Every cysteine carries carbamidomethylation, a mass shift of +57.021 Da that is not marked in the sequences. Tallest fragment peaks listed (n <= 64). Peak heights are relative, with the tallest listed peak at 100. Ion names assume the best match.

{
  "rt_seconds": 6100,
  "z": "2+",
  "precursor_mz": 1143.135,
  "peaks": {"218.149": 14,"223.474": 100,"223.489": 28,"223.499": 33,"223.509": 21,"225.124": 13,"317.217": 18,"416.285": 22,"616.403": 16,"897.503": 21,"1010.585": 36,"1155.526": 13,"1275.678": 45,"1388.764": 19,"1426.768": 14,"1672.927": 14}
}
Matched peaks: 218.149 = y2+, 317.217 = y3+, 416.285 = y4+, 616.403 = y6+, 1275.678 = y13+, 1388.764 = y14+, 897.503 = b8+, 1010.585 = b9+, 1426.768 = b13+
Interpretation: KLEELGNLITSLDAGDSIVVAK (0.90)
Intensity explained: 48%; Cleavages seen: 7 of 21; Organism: Cajanus cajan; Order taken from the database: K1-L8, T10-D13, A14-D16, S17-I18, A21-K22

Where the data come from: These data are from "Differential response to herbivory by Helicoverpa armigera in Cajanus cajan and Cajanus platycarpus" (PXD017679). The sample material stems from Cajanus cajan. The sample: material: leaf. Proteolysis: trypsin. Source instrument: Q Exactive HF.